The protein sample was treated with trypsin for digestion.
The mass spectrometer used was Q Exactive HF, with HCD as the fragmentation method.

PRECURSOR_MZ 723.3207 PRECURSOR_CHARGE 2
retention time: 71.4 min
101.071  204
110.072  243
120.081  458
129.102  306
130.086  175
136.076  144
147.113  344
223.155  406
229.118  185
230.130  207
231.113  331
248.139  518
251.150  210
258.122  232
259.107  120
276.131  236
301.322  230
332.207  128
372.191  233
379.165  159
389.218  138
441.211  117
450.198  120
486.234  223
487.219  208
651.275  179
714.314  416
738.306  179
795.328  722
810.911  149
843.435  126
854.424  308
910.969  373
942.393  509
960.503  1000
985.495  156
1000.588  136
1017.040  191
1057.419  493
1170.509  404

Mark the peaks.
| m/z | ion |
|---|---|
| 147.11 | y(1) |
| 379.17 | y(3) |
| 450.20 | y(4) |
| 651.28 | y(6) |
| 738.31 | y(7) |
| 795.33 | y(8) |
| 942.39 | y(9) |
| 1057.42 | y(10) |
| 276.13 | b(2) |
| 389.22 | b(3) |
| 129.10 | y(1)-18 |
| 130.09 | y(1)-17 |
| 258.12 | b(2)-18 |
| 259.11 | b(2)-17 |
| 372.19 | b(3)-17 |
| 486.23 | b(4)-18 |
| 487.22 | b(4)-17 |
| 101.07 | a(1) |
| 248.14 | a(2) |
| 714.31 | p-18^2 |
| 229.12 | internal LD |
| 120.08 | immonium F |

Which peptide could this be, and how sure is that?
1. QFLDFGSSNACEK - 99%

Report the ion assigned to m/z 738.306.
That peak, m/z 738.306, is y(7): the last 7 residues (SSNACEK), charge 1+.

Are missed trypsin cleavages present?
No missed sites.

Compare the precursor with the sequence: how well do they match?
From the calculated m/z, 723.3219, an error of -1.7 ppm follows.

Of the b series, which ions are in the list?
b2 and b3.